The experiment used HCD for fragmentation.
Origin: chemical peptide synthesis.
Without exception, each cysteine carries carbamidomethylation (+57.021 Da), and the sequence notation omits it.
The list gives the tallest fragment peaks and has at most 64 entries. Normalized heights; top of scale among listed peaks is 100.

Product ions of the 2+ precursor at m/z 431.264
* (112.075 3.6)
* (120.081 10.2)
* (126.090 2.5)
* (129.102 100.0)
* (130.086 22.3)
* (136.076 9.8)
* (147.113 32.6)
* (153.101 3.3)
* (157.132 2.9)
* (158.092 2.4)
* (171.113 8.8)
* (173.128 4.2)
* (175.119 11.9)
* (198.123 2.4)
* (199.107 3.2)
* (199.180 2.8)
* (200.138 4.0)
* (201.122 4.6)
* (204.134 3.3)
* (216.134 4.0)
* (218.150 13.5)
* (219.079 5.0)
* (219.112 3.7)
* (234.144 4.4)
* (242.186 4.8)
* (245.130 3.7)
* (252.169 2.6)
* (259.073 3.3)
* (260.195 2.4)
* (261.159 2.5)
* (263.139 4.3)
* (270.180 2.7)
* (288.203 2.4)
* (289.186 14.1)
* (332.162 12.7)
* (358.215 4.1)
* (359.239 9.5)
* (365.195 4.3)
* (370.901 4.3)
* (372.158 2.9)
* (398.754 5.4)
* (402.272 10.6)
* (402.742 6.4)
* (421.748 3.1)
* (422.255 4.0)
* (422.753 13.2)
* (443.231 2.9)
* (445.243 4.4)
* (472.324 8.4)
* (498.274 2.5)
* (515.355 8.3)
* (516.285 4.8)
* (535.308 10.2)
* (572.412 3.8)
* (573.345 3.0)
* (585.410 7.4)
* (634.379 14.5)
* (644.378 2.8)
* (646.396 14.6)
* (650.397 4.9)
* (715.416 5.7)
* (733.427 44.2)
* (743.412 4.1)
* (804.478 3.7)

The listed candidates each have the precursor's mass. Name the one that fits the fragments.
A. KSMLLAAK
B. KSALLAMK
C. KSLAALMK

Choice A (KSMLLAAK). Matched b and y ions: 12 for A, 6 for B and 6 for C.

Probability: 0.99
Peak annotations:
y1-H2O 129.102
y1-NH3 130.086
y1 147.113
b2-H2O 198.123
b2-NH3 199.107
y2-H2O 200.138
y2-NH3 201.122
b2 216.134
y2 218.150
y3 289.186
int(SML) 332.162
b7^2 358.215
y4 402.272
precursor-NH3^2 422.753
b4-NH3 443.231
y5 515.355
b5 573.345
b6 644.378
y6 646.396
b7 715.416
y7 733.427